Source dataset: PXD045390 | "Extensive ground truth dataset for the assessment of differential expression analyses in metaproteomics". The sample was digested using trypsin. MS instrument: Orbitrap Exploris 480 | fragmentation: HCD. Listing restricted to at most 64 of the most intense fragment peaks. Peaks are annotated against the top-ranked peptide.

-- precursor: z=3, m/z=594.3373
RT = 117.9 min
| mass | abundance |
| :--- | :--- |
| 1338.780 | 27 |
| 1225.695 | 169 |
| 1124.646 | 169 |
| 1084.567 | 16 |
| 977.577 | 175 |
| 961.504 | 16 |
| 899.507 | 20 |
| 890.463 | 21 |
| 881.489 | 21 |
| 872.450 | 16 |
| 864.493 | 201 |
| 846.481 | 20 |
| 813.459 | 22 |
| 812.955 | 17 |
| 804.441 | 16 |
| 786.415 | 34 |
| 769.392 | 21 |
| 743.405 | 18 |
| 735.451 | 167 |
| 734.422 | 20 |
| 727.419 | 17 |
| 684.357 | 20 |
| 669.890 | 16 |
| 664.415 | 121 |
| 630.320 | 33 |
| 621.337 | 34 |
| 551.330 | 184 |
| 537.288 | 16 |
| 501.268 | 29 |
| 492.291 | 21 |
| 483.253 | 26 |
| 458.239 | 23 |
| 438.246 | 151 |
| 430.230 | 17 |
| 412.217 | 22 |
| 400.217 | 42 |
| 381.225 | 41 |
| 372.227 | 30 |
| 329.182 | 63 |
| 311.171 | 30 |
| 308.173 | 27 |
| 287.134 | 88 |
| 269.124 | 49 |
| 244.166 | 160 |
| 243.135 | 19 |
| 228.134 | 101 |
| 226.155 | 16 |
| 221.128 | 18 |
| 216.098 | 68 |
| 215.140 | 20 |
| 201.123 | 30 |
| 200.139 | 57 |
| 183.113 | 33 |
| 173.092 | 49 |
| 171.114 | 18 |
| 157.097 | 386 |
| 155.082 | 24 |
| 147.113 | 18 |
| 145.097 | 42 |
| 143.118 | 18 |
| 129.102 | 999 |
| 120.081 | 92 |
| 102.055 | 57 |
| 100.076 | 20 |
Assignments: {"102.055": "immonium E", "120.081": "immonium F", "129.102": "a2", "143.118": "VA-CO internal", "145.097": "AT-CO internal", "147.113": "y1", "155.082": "AT-H2O internal", "157.097": "b2", "171.114": "VA internal", "173.092": "AT internal", "200.139": "a3", "215.140": "LT internal", "216.098": "TN internal", "226.155": "y2-H2O", "228.134": "b3", "243.135": "LE internal", "244.166": "y2", "269.124": "ATN-H2O internal", "287.134": "ATN internal", "308.173": "IGH internal", "311.171": "b4-H2O", "329.182": "b4", "381.225": "y3", "400.217": "ATNL internal", "430.230": "TNLT internal", "438.246": "y4", "551.330": "y5", "664.415": "y6", "669.890": "y12++", "735.451": "y7", "786.415": "b8-H2O", "804.441": "y15-NH3++", "812.955": "y15++", "813.459": "y15++ isotope", "846.481": "y8-H2O", "864.493": "y8", "899.507": "b9-H2O", "977.577": "y9", "1124.646": "y10", "1225.695": "y11", "1338.780": "y12"}
Match: GVATNLTFLEAIIGHPK (confidence 0.99)
Molecular formula: C82H133N21O23 | Precursor error: +1.0 ppm | Bonds covered: 15 of 16 | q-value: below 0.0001 | Observed mass: 1779.990 Da | Order not shown by the fragments: G1-V2